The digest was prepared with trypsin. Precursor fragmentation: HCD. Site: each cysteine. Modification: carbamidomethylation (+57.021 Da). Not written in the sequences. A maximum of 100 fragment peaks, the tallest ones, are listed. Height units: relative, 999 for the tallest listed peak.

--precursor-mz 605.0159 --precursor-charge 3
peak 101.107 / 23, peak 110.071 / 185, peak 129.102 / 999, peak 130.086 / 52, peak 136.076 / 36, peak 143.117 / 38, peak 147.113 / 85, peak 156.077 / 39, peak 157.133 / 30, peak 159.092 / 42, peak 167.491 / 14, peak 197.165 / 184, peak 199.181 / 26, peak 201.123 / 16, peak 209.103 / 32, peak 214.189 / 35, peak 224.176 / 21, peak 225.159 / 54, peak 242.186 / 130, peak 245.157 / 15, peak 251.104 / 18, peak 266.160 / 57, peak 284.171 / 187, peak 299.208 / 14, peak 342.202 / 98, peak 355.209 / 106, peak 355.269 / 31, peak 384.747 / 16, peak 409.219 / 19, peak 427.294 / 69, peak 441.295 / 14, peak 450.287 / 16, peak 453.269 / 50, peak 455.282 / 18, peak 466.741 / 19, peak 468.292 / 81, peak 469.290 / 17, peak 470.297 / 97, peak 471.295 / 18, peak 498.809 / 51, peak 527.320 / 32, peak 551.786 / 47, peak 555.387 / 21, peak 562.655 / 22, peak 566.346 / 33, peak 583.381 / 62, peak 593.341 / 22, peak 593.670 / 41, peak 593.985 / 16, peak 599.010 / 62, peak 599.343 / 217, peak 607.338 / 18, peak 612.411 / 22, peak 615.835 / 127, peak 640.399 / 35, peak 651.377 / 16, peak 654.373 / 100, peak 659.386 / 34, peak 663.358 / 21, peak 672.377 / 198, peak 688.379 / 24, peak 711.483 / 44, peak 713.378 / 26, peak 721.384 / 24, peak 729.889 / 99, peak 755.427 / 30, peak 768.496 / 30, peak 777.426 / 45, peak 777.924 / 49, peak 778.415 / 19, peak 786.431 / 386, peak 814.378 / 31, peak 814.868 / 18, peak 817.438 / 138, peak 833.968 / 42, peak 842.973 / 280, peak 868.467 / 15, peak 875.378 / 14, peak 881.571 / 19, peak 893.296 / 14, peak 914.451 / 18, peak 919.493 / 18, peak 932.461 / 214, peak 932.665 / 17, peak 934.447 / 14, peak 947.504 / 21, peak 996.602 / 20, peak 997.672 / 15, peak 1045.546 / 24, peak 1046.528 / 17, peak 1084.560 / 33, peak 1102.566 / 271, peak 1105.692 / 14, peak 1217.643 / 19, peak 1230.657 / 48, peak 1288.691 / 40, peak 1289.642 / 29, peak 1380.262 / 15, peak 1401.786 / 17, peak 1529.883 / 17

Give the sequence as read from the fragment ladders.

The precursor m/z of 605.0159 at charge 3+ translates to a neutral mass of 1812.026 Da.

y series, C-terminal residue first, counted from water plus a proton (19.018):
y1 147.113: +128.095 = K
y2 284.171: +137.058 = H
y3 355.209: +71.038 = A
y4 468.292: +113.083 = L/I
y5 654.373: +186.081 = W
y6 817.438: +163.065 = Y
y7 932.461: +115.023 = D
y8 1045.546: +113.085 = L/I
y9 1102.566: +57.020 = G
y10 1230.657: +128.091 = K
What remains between the final y ion and the whole peptide (MH+)? 582.38 = an unresolved gap

b ladder, read from the N-terminal end, beginning with a proton (1.007):
b2 242.186: +241.179 = possibly K + L/I
b3 355.269: +113.083 = L/I
b4 470.297: +115.028 = D
b5 583.381: +113.084 = L/I
b7 768.496: +185.115 = possibly G + K
b9 996.602: +228.106 = possibly D + L/I, or E + V, or M + P
b ion 1529.883: +533.281 = an unresolved gap
Last b -> MH+ - H2O (whole peptide): 265.14 = possibly H + K

Sequence with mass gaps: [241.179]LDLKGLDYWLAHK. L is written for L/I.

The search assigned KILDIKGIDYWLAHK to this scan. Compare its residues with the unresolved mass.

241.179: KI, 241.179 by calculation
Its calculated mass is 1812.030 Da, and the precursor gives 1812.026.

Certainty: 0.99
Peak labels:
m/z 129.102: y1-H2O
m/z 786.431: y13²⁺
m/z 842.973: y14²⁺
m/z 1102.566: y9
m/z 599.343: precursor-NH3³⁺
m/z 932.461: y7
m/z 672.377: y11²⁺
m/z 284.171: y2
m/z 110.071: imm H
m/z 817.438: y6
m/z 242.186: b2
m/z 615.835: y10²⁺
m/z 355.209: y3
m/z 654.373: y5
m/z 729.889: y12²⁺
m/z 342.202: internal ILD
m/z 470.297: b4
m/z 147.113: y1
m/z 468.292: y4
m/z 583.381: b5
m/z 599.010: precursor-H2O³⁺
m/z 266.160: y2-H2O
m/z 225.159: b2-NH3
m/z 130.086: y1-NH3
m/z 498.809: b9²⁺
m/z 453.269: b4-NH3
m/z 777.924: y13-NH3²⁺
m/z 1230.657: y10
m/z 551.786: y9²⁺
m/z 777.426: y13-H2O²⁺
m/z 159.092: imm W
m/z 833.968: b14²⁺
m/z 136.076: imm Y
m/z 214.189: a2
m/z 1084.560: y9-H2O
m/z 209.103: internal AH
m/z 355.269: b3
m/z 768.496: b7
m/z 1045.546: y8
m/z 101.107: a1
m/z 224.176: b2-H2O
m/z 555.387: a5
m/z 996.602: b9
m/z 409.219: y6²⁺
m/z 455.282: internal ILDI
m/z 914.451: y7-H2O
m/z 1529.883: b13
m/z 384.747: b7²⁺
m/z 441.295: b8²⁺
m/z 299.208: internal IKG